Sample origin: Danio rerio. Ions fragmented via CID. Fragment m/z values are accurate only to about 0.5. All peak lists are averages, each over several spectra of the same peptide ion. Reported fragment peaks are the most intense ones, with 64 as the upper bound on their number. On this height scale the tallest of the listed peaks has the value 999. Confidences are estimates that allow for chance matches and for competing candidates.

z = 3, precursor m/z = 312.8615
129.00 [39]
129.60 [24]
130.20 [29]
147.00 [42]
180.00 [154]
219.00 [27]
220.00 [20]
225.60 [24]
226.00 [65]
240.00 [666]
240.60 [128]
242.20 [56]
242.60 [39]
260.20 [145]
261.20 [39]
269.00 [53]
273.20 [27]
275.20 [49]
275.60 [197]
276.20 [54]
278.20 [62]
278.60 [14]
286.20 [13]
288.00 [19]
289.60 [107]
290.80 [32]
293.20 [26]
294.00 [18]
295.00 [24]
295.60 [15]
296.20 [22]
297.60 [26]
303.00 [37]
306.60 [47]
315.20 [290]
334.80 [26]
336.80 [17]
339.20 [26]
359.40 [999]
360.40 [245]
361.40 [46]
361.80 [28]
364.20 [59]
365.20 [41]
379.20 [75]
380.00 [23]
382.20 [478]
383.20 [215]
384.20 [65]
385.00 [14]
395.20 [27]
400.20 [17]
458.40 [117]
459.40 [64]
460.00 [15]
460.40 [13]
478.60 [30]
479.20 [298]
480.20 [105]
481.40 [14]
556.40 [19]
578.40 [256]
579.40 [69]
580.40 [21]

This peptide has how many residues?
It contains 8 residues.

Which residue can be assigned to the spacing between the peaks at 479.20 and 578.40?
Here the gap is 99.20, a match for valine (V) with its residue mass of 99.07.

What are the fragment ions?
260.20: y2 +LK; 359.40: y3 +V; 458.40: y4 +V; 382.20: b3 +HML; 479.20: b4 +P; 240.00: b4^2; 578.40: b5 +V; 289.60: b5^2; 360.40: y3 M+1; 480.20: b4 M+1; 579.40: b5 M+1

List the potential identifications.
HMLPVVLK, probability 99%